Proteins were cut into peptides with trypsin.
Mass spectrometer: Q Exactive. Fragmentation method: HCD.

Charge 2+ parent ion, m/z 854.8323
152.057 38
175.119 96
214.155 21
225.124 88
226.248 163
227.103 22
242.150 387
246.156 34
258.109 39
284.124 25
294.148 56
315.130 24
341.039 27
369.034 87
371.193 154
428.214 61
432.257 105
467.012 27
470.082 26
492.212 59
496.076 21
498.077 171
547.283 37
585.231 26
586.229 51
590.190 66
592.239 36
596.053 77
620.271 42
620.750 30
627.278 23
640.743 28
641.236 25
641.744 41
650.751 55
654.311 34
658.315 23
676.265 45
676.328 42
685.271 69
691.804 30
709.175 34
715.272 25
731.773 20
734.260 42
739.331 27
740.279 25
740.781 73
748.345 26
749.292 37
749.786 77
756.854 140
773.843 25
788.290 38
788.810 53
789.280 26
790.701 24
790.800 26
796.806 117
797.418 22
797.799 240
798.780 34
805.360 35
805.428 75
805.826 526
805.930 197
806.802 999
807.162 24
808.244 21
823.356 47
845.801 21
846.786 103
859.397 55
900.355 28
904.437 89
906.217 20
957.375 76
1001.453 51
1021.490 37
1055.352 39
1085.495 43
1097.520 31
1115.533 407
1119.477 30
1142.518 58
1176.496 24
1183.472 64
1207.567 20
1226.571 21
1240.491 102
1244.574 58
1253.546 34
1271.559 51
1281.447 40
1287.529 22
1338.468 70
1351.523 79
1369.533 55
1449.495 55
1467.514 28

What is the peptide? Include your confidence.
* IQEGPEGS[Phospho]LQS[Phospho]EM[Oxidation]K (very high)

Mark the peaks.
a2 214.16 | b2-NH3 225.12 | b2 242.15 | int(EGP) 284.12 | y2 294.15 | int(QEG) 315.13 | b3 371.19 | b4 428.21 | y4-H3PO4 492.21 | y4 590.19 | y10-H3PO4 2+ 592.24 | y5-H3PO4 620.27 | y11-H3PO4 2+ 620.75 | b6 654.31 | y12-H3PO4 2+ 685.27 | y12 2+ 734.26 | y13-H2O 2+ 789.28 | y7-H3PO4 900.36 | y8-H3PO4 957.38 | b10-H3PO4 1021.49 | y8 1055.35 | b10 1119.48 | y10-H3PO4 1183.47 | y11-H3PO4 1240.49 | y10 1281.45 | y11 1338.47 | y12-H3PO4 1369.53 | y12-H2O 1449.50 | y12 1467.51

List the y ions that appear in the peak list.
y2, y4, y8, y10, y11 and y12.

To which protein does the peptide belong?
Protein CROWDED NUCLEI 3 (CRWN3, Q9CA42), residues 836 to 849 (shared; other genes: 3).